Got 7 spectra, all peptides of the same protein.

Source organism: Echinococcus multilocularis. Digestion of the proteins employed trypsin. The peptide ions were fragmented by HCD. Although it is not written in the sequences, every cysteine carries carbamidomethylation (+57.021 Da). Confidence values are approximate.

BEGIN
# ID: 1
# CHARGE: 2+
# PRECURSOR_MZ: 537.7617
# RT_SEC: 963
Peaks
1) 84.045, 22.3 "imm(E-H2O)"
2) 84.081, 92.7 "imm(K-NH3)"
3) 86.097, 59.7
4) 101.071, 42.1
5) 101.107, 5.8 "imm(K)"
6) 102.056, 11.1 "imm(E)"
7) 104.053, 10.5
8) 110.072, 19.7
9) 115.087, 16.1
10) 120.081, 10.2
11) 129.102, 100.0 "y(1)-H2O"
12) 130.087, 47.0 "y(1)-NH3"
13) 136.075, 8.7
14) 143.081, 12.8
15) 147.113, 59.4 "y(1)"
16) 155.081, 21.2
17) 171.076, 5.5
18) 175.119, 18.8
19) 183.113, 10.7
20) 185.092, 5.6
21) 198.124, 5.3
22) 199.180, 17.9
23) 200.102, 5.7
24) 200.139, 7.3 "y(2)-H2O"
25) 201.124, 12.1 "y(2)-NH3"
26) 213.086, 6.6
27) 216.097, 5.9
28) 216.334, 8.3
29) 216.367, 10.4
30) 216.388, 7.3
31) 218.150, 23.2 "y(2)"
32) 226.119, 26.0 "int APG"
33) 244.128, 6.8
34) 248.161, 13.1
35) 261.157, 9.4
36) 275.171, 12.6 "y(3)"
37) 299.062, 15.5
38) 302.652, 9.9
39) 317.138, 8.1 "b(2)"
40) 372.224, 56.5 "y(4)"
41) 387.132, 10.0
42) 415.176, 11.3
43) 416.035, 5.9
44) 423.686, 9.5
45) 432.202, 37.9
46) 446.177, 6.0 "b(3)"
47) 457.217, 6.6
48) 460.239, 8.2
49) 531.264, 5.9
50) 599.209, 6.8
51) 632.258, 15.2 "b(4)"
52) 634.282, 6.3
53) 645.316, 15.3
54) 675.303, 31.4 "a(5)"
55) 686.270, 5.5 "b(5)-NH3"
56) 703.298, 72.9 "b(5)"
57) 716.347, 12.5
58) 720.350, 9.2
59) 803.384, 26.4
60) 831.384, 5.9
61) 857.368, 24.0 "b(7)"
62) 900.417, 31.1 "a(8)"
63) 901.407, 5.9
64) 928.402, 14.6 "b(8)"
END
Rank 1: CREWAPGAK, probability 0.99

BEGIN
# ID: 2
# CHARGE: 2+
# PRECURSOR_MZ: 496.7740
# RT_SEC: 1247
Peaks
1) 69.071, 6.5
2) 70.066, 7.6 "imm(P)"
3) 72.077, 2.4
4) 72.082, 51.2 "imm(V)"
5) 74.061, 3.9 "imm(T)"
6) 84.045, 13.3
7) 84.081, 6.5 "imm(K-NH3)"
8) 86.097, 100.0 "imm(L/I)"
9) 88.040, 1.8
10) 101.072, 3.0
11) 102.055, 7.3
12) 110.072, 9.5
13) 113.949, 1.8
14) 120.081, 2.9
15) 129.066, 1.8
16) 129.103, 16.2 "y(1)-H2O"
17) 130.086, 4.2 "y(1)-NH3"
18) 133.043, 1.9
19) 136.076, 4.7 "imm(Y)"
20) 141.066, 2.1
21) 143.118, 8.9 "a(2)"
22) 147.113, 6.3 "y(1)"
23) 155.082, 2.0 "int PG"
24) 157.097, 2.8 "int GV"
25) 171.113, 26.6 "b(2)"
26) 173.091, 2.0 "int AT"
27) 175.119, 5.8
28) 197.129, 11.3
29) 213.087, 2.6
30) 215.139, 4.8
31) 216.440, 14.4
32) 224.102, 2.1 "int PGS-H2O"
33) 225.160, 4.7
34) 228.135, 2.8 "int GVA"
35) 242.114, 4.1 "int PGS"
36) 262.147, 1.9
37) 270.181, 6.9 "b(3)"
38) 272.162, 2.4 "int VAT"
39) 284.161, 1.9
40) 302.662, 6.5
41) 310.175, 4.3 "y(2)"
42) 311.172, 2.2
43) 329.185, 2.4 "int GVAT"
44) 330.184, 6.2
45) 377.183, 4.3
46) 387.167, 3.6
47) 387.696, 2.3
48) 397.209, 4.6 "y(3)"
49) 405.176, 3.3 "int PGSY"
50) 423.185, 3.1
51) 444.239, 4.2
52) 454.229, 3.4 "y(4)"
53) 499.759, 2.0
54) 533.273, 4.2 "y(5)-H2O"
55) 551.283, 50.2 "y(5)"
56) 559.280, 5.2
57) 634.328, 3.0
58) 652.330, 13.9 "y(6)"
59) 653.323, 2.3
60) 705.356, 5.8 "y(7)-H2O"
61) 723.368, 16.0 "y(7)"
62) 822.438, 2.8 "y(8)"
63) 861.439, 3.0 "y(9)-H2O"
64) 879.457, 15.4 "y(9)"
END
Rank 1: IGVATPGSYK, probability 0.99

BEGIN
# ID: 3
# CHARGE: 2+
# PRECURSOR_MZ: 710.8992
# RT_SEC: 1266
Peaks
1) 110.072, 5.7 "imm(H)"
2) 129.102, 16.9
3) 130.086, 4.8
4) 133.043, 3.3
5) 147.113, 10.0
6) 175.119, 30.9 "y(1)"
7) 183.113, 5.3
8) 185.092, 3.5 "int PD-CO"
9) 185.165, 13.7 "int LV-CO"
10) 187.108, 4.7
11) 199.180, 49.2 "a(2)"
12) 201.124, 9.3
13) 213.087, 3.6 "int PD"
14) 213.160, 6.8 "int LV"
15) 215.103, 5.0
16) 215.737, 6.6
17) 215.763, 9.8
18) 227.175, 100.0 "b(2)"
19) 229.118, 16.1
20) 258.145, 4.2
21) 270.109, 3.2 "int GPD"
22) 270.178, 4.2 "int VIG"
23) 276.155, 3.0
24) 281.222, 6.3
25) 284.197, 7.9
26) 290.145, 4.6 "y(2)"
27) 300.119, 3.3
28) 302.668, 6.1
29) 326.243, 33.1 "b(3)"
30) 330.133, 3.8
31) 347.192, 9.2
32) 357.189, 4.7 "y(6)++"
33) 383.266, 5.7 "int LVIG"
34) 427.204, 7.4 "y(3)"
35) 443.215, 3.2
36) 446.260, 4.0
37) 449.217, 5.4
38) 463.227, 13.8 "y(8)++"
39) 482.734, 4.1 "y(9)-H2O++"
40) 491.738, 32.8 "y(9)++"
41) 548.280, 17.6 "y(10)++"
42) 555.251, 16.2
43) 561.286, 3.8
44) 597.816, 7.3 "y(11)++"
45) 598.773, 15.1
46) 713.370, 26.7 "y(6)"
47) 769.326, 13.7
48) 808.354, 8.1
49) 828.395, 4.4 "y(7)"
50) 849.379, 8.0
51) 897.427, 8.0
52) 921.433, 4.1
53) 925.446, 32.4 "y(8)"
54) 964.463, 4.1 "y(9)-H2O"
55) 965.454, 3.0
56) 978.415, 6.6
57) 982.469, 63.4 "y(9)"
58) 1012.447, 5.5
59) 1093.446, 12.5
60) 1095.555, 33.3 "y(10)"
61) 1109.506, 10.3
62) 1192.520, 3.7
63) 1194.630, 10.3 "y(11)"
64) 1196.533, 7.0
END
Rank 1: LLVIGPDGTKHDR, probability 0.99
Apparently also in the isolation window: LLSPDKGCVYDR (2+, m/z 711.86): y(6) 769.326, y(7) 897.427, y(8) 1012.447, y(9) 1109.506, y(10) 1196.533

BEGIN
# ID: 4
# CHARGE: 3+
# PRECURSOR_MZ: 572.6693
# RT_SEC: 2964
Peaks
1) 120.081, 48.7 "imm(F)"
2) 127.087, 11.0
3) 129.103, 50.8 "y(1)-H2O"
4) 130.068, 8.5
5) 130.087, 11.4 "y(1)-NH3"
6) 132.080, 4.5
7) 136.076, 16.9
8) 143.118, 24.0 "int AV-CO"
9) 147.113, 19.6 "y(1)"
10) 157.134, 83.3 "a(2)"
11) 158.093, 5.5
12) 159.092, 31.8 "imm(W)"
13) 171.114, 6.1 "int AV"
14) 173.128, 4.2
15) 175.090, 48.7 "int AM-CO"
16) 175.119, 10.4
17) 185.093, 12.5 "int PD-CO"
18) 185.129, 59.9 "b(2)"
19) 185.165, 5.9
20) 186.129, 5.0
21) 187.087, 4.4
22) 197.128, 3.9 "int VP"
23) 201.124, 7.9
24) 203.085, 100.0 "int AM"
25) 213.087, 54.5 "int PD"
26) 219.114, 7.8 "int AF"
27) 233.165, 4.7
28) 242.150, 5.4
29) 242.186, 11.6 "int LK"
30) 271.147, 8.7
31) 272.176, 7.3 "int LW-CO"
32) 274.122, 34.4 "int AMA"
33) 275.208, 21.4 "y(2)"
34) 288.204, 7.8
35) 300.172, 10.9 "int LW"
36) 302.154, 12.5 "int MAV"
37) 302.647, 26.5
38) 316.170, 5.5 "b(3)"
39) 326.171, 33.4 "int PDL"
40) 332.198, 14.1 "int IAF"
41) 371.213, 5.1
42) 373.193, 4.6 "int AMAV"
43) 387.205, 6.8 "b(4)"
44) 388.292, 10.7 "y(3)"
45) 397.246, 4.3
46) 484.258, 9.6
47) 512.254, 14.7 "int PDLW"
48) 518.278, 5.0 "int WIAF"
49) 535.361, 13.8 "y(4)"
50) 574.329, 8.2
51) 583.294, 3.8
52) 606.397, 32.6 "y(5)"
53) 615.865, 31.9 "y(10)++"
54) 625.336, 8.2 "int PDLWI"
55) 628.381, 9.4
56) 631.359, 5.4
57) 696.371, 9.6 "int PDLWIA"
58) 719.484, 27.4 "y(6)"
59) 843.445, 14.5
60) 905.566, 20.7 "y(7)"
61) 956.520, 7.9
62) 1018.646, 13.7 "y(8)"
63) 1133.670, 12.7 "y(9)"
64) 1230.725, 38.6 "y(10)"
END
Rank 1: LAMAVPDLWIAFLKK, probability 0.99

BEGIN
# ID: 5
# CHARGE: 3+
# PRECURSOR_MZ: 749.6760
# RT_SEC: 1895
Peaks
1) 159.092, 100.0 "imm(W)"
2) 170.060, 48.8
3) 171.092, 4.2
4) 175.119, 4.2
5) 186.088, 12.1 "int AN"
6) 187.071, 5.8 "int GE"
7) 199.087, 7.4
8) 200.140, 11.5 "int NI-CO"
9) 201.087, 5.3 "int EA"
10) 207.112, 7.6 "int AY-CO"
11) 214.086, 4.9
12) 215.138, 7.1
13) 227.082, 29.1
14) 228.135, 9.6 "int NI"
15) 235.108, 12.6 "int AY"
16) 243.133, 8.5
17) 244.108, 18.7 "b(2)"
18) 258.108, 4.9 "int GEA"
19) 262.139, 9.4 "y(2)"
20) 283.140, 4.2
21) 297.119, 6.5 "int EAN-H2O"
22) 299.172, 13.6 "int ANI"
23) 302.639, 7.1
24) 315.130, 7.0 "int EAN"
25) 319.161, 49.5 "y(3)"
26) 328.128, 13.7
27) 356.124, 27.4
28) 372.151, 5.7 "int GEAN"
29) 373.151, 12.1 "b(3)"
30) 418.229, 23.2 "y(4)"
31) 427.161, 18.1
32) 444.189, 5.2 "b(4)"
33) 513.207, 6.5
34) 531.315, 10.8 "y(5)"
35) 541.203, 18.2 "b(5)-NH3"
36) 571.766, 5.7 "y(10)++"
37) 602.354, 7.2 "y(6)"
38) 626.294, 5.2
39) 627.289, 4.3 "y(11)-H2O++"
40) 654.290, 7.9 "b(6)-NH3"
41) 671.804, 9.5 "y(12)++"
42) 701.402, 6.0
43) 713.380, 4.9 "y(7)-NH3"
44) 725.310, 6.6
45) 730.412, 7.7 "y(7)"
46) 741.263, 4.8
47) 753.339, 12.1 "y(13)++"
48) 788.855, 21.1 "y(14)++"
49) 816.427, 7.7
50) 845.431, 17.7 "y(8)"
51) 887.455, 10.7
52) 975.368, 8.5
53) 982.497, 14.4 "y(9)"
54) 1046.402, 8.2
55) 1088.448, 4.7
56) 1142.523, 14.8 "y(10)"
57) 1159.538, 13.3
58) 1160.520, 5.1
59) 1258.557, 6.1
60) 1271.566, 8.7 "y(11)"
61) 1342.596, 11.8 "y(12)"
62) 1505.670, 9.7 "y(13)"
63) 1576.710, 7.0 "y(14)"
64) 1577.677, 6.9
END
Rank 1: WGEANIAYAECHDQALVGDK, probability 0.99

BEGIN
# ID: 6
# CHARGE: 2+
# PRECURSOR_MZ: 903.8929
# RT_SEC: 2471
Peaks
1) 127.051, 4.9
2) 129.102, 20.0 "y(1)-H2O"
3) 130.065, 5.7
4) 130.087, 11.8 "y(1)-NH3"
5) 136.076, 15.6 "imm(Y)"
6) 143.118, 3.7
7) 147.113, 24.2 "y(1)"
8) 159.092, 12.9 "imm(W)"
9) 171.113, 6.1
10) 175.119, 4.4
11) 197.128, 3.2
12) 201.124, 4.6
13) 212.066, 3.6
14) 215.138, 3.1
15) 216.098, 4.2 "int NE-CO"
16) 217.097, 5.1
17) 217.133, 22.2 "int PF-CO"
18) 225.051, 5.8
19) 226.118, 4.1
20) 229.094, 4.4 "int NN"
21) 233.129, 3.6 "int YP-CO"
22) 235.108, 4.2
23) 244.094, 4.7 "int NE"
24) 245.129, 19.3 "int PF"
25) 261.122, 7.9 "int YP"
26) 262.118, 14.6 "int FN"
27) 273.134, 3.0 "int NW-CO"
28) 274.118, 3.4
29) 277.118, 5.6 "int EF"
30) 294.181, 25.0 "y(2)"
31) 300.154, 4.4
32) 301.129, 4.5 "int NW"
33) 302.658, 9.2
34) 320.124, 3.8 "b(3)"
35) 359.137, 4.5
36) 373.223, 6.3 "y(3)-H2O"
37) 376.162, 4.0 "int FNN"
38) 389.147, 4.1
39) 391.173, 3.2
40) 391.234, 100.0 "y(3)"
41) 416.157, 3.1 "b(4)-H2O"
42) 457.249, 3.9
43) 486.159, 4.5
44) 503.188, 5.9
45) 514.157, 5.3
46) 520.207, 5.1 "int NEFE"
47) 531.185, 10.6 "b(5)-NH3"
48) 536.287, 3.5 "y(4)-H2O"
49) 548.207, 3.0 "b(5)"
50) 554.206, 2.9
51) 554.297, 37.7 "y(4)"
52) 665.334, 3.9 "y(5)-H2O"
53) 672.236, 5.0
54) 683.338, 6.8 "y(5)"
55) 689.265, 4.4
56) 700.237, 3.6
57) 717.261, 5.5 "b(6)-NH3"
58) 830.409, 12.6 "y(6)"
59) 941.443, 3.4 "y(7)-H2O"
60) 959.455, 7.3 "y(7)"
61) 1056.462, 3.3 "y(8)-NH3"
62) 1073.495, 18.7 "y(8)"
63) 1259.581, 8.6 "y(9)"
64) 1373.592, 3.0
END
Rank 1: GDFNNWNEFEYPFK, probability 0.99

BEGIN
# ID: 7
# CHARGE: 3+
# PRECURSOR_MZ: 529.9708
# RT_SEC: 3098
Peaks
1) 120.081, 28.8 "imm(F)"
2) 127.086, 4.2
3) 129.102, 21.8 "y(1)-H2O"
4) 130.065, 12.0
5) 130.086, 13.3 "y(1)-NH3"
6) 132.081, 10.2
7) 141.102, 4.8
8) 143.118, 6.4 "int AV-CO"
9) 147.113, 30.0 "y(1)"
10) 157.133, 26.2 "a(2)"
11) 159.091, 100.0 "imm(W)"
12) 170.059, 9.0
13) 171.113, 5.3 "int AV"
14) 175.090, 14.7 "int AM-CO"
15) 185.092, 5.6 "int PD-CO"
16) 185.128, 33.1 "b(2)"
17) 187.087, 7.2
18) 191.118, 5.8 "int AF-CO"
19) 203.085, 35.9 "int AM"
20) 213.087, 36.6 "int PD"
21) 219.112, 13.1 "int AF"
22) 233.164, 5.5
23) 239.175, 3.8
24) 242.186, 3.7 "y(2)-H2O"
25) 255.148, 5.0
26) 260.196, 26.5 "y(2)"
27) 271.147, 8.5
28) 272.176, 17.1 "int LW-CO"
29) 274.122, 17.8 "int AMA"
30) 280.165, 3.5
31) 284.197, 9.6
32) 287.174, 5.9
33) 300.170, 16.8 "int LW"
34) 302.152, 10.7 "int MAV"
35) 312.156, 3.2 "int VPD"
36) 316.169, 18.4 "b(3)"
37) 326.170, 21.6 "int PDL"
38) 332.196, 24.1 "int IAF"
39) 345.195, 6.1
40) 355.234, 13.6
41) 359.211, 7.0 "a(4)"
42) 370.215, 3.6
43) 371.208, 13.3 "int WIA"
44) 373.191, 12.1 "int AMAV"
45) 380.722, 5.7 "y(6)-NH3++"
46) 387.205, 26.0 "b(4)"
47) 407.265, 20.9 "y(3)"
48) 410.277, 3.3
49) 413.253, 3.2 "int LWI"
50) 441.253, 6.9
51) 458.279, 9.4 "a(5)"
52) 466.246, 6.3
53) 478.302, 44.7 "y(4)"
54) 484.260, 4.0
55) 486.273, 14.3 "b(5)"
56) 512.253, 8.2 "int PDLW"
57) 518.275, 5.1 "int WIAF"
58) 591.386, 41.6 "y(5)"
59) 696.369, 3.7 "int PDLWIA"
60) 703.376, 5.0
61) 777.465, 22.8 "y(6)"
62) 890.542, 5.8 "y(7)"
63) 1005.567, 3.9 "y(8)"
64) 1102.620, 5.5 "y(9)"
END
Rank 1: LAMAVPDLWIAFLK, probability 0.99

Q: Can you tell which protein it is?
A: 1,4-alpha-glucan branching enzyme (EmuJ_000239850, A0A087W1Q2).

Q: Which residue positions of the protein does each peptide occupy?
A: CREWAPGAK (75-83), GDFNNWNEFEYPFK (89-102), LLVIGPDGTKHDR (132-144), LAMAVPDLWIAFLK (423-436), LAMAVPDLWIAFLKK (423-437), WGEANIAYAECHDQALVGDK (457-476), IGVATPGSYK (626-635).

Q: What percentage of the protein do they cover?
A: 81 of the 686 residues, or 12%.